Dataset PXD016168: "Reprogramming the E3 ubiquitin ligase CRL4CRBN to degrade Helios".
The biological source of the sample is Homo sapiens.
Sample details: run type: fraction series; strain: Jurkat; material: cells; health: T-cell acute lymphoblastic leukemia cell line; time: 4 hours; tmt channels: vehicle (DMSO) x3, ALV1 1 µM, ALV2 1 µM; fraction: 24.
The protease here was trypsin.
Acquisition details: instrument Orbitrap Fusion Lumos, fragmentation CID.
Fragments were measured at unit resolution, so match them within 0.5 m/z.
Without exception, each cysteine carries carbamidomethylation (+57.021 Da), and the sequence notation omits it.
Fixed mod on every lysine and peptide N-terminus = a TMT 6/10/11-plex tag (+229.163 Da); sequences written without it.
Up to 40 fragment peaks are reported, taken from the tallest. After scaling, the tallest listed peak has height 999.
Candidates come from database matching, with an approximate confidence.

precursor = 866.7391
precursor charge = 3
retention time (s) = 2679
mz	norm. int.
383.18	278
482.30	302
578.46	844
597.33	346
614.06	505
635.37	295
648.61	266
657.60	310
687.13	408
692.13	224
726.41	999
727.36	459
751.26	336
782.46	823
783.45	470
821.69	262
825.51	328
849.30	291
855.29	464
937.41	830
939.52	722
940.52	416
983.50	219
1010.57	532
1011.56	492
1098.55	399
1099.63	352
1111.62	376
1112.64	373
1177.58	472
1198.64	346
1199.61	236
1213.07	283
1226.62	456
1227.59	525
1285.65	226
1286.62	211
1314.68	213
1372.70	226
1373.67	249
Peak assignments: y_3+ (383.18), y_4+ (482.30), y_5+ (597.33), y_6+ (726.41), y_7+ (825.51), y_8+ (939.52), y_9+ (1010.57), y_10+ (1111.62), y_11+ (1198.64), y_12+ (1285.65), y_13+ (1372.70), y_13++ (687.13), y_15++ (751.26), b_3+ (578.46), b_4+ (635.37), b_5+ (782.46), b_7+ (983.50), b_8+ (1098.55), b_10+ (1226.62), b_11++ (657.60), b_17++ (937.41), b_11-H2O++ (648.61), b_12-H2O++ (692.13), b_15-H2O++ (821.69), y_6+ isotope (727.36), b_5+ isotope (783.45), y_8+ isotope (940.52), b_8+ isotope (1099.63), y_11+ isotope (1199.61), y_12+ isotope (1286.62)
Rank 1: ANYGFSNDGASSSTANVEDVHAR, 0.99
Modifications: only the fixed ones; Precursor error: +0.4 ppm; Backbone bonds with an ion: 16 of 22; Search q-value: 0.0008; Protein match: 17S U2 SnRNP complex component HTATSF1 (HTATSF1, O43719); Protein positions: 73-95; Peptide ends: one end was not made by the enzyme